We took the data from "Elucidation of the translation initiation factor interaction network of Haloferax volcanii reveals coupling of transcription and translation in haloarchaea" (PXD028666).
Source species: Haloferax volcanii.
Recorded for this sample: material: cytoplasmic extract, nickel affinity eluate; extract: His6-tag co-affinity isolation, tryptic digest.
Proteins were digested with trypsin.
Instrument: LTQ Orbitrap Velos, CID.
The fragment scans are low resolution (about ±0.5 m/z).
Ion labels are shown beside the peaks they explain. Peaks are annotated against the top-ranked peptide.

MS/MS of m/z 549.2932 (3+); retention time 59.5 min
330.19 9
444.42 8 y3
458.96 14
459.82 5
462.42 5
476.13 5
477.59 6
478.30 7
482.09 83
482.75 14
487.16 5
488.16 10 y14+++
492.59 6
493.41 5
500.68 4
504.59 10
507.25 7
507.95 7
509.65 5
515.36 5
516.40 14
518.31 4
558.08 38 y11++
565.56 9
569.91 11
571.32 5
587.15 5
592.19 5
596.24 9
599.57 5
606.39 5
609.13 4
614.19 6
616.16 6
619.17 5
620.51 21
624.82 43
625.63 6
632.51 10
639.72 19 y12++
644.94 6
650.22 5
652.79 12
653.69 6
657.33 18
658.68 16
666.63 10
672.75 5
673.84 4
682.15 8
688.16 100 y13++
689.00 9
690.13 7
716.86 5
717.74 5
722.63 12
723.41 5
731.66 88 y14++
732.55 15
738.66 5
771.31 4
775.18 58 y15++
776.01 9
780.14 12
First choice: PSSPYTGGAVLGDRIR (almost certain, 99%)
Modified residues: none
Calculated monoisotopic mass: 1644.8584 Da
Explained intensity: 37%
Bond coverage: 6 of 15
Protein: Methylmalonyl Co-A mutase-associated GTPase MeaB (meaB, A0A558G8S4)
Location: 87-102
Taxon: Haloferax volcanii
Cleavage: one end was not made by the enzyme
Order taken from the database: T6-D13, R14-R16